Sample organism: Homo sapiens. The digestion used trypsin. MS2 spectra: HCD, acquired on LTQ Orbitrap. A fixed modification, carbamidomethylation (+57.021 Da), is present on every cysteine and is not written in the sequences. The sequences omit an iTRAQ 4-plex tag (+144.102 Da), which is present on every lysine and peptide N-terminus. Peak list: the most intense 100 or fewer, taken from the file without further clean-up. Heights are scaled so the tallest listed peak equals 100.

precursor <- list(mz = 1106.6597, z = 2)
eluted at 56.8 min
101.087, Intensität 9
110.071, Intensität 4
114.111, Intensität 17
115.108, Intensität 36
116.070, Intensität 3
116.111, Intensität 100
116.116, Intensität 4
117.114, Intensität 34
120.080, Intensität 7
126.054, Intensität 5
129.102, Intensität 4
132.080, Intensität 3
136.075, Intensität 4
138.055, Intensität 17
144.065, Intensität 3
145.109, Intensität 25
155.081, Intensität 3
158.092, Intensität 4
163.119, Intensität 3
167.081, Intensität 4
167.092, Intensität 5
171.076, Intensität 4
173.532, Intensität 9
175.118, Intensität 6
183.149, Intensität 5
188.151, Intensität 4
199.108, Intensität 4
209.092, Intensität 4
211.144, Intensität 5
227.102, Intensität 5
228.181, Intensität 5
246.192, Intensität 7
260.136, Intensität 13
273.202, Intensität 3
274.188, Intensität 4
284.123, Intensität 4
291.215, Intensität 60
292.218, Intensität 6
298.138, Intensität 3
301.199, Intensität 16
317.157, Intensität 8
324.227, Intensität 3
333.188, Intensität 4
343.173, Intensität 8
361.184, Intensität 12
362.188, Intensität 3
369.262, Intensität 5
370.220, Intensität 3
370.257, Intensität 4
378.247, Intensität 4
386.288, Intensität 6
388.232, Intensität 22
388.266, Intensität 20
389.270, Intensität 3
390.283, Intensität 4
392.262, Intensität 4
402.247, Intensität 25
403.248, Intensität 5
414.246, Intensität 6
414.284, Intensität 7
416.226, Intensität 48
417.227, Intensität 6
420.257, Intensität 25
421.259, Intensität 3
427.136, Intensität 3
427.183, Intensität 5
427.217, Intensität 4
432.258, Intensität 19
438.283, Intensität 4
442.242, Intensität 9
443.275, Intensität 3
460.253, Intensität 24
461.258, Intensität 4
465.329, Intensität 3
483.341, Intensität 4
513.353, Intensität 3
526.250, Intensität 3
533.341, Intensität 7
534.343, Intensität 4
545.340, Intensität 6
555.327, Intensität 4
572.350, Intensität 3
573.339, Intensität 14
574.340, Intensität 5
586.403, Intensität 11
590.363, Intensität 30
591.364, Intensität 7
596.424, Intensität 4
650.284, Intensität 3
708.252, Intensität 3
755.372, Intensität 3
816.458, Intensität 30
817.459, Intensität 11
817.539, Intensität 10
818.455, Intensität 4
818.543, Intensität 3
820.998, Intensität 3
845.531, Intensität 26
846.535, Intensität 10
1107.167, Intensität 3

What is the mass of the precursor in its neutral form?
Mass (neutral) 2211.305 Da, computed as (m/z − 1.00728) × 2.

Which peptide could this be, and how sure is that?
{"DTVIKPLLVEPEGLEK": 0.99}

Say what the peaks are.
291.215 y1; 420.257 y2; 533.341 y3; 590.363 y4; 816.458 y6; 260.136 b1; 361.184 b2; 460.253 b3; 573.339 b4; 845.531 b5; 273.202 y1-H2O; 274.188 y1-NH3; 402.247 y2-H2O; 572.350 y4-H2O; 343.173 b2-H2O; 442.242 b3-H2O; 555.327 b4-H2O; 333.188 a2; 432.258 a3; 545.340 a4; 817.539 a5; 183.149 internal-PL-CO; 199.108 internal-EP-CO; 209.092 internal-EP-H2O; 211.144 internal-PL; 227.102 internal-EP; 284.123 internal-PEG; 324.227 internal-PLL; 370.257 internal-KP; 386.288 internal-IK; 483.341 internal-IKP; 526.250 internal-PEGLE; 586.403 internal-TVIK; 596.424 internal-IKPL; 145.109 cleaved tag; 114.111 reporter; 115.108 reporter; 116.111 reporter; 116.116 reporter; 117.114 reporter; 292.218 y1 isotope; 362.188 b2 isotope; 403.248 y2-H2O isotope; 421.259 y2 isotope; 461.258 b3 isotope; 534.343 y3 isotope; 574.340 b4 isotope; 591.364 y4 isotope; 817.459 y6 isotope; 818.455 y6 2nd isotope; 818.543 a5 isotope; 846.535 b5 isotope

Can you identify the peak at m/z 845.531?
m/z 845.531 is assigned as b5, that is, the first 5 residues (DTVIK), charge 1+.

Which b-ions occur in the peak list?
b1, b2, b3, b4 and b5.

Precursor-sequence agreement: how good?
The calculated m/z is 1106.6619, so the error is -1.9 ppm.

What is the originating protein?
Alpha-2-macroglobulin (A2M, P01023), residues 897 to 912.